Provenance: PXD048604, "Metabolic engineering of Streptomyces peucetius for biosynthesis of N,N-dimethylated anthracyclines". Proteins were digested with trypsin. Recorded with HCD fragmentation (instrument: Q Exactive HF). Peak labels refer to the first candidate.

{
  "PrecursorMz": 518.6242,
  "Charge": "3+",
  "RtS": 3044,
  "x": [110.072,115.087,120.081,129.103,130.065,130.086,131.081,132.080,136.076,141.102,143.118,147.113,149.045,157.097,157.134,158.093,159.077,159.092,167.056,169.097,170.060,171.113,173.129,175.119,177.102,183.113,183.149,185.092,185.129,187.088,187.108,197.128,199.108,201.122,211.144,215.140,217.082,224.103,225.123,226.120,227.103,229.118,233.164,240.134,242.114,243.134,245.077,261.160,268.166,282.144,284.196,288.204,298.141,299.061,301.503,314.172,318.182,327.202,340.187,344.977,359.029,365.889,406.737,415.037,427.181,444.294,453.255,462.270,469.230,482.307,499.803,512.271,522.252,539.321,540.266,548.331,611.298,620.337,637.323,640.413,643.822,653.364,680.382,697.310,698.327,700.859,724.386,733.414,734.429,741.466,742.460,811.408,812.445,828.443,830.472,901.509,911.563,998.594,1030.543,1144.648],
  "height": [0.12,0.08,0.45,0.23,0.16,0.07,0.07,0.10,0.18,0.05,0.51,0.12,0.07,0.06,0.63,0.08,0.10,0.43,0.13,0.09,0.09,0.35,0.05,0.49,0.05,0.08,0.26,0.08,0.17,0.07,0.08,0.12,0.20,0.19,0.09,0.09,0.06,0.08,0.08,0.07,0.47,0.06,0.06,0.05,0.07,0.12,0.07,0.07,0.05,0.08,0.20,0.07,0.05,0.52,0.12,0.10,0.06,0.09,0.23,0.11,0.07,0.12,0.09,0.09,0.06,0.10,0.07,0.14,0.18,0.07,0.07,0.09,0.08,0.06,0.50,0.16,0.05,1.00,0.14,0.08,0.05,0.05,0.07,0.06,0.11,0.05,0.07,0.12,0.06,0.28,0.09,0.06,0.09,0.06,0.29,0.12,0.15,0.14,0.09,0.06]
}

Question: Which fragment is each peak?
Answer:
* 175.119 = y1
* 288.204 = y2
* 462.270 = y4
* 620.337 = y6
* 733.414 = y7
* 830.472 = y8
* 901.509 = y9
* 1030.543 = y10
* 185.129 = b2
* 724.386 = b7
* 158.093 = y1-NH3
* 406.737 = y8-H2O(2+)
* 157.134 = a2
* 298.141 = int. EAP
* 314.172 = int. LEA
* 340.187 = int. LPE
* 469.230 = int. PELE
* 540.266 = int. PELEA
* 637.323 = int. PELEAP

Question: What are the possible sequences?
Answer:
1. ALPELEAPITGSSIR (confidence 99%)

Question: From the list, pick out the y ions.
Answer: y1, y2, y4, y6, y7, y8, y9 and y10.

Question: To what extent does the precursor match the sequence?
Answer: From the calculated m/z, 518.6226, an error of +3.0 ppm follows.

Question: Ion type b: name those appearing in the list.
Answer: b2 and b7.